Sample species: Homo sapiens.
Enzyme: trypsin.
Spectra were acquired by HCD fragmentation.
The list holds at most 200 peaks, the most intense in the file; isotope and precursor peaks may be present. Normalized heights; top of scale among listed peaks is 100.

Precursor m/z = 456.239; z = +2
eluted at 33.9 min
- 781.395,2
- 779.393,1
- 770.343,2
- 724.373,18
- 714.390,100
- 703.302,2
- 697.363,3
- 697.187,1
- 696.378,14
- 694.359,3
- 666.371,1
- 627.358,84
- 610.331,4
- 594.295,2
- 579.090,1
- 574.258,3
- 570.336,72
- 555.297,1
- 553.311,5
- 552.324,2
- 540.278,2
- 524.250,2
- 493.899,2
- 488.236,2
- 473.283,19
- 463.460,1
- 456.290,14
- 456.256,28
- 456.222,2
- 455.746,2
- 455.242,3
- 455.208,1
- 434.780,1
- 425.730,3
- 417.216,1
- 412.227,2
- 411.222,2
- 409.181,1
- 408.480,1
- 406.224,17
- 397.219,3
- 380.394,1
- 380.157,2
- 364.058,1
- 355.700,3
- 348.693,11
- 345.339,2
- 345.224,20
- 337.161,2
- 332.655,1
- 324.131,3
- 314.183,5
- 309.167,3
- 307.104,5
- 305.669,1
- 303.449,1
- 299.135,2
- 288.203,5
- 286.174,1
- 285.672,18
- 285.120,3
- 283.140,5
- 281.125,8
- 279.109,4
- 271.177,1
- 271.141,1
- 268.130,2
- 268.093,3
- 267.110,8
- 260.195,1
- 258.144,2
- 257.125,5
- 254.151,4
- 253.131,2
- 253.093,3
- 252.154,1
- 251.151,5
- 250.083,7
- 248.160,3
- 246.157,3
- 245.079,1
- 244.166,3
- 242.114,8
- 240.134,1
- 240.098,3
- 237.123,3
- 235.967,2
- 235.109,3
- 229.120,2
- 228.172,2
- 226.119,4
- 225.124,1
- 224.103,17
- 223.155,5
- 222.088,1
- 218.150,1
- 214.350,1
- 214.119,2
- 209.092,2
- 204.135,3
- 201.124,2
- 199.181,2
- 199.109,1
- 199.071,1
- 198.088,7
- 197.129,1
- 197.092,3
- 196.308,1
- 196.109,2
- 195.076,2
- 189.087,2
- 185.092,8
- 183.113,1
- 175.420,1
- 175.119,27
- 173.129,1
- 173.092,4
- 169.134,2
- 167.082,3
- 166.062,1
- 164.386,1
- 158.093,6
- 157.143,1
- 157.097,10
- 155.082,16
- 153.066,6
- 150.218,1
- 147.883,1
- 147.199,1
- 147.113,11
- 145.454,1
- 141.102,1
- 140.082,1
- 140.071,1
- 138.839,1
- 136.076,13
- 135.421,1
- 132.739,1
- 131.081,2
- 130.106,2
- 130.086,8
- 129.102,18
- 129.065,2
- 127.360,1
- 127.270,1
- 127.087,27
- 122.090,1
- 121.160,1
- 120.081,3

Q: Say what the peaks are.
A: 175.119 -> y1 +R | 288.203 -> y2 +I | 345.224 -> y3 +G | 473.283 -> y4 +Q | 570.336 -> y5 +P | 285.672 -> y5++ | 627.358 -> y6 +G | 314.183 -> y6++ | 714.390 -> y7 +S | 406.224 -> y8++ +P | 198.088 -> b2 +[Carbamyl]-GP | 285.120 -> b3 +S | 158.093 -> y1-NH3 | 271.177 -> y2-NH3 | 553.311 -> y5-NH3 | 610.331 -> y6-NH3 | 305.669 -> y6-NH3++ | 696.378 -> y7-H2O | 697.363 -> y7-NH3 | 348.693 -> y7-H2O++ | 397.219 -> y8-H2O++ | 267.110 -> b3-H2O | 324.131 -> b4-H2O | 257.125 -> a3 | 127.087 -> internal-GP-CO | 155.082 -> internal-GP | 157.097 -> internal-PS-CO | 167.082 -> internal-PS-H2O | 185.092 -> internal-PS | 224.103 -> internal-PSG-H2O | 226.119 -> internal-PQ | 242.114 -> internal-PSG | 283.140 -> internal-GPQ | 524.250 -> internal-PSGPQG | 286.174 -> y5++ iso1

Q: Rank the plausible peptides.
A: [Carbamyl]-GPSGPQGIR (99%)

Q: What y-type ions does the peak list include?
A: y1, y2, y3, y4, y5, y6, y7 and y8.

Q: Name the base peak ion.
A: That's y7 at m/z 714.390, in other words the last 7 residues (SGPQGIR), charge 1+.

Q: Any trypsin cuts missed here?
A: Missed sites: 0.